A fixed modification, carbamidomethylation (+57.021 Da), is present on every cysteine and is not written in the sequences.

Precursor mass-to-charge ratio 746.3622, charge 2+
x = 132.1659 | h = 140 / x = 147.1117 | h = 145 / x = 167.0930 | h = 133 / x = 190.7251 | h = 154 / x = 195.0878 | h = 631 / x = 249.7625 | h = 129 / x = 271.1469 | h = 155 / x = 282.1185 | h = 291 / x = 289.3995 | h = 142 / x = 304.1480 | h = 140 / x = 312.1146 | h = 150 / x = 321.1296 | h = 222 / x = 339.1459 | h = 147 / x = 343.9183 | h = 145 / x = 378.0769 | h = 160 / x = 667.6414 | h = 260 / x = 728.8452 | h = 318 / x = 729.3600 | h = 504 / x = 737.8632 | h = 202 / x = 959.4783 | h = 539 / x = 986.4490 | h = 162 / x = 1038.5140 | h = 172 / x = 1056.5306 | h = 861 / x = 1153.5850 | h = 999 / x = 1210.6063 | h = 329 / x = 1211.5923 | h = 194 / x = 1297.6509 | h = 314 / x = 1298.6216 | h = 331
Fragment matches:
ion	m/z
y(1)	147.1117
y(9)	959.4783
y(10)	1056.5306
y(11)	1153.5850
y(12)	1210.6063
b(2)	195.0878
b(3)	282.1185
y(3)-NH3	304.1480
y(10)-H2O	1038.5140
b(4)-H2O	321.1296
a(2)	167.0930
Likeliest peptide: GHSGPPPPQTQSSSK (0.90)
Mods: none
Elemental formula: C62H98N20O23
Theoretical neutral mass: 1490.7114 Da
Explained intensity: 55%
Observed mass: 1490.710 Da

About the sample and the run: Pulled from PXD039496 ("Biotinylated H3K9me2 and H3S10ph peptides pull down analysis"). Organism: Mus musculus. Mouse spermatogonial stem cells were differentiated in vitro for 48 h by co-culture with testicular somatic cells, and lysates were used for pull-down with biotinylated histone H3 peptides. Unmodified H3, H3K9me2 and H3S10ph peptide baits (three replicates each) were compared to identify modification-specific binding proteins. Conditions of this sample: strain: EGFP-SSC cell line; material: spermatogonial stem cell lysate; treatment: H3K9me2 peptide bait; time: 48 h differentiation co-culture; extract: biotin-streptavidin peptide pull-down, on-bead digest. The peptides result from digestion with trypsin. MS used: Orbitrap Fusion Lumos. The peak lists were processed by MaxQuant, which moves fragments of known charge to their 1+ m/z.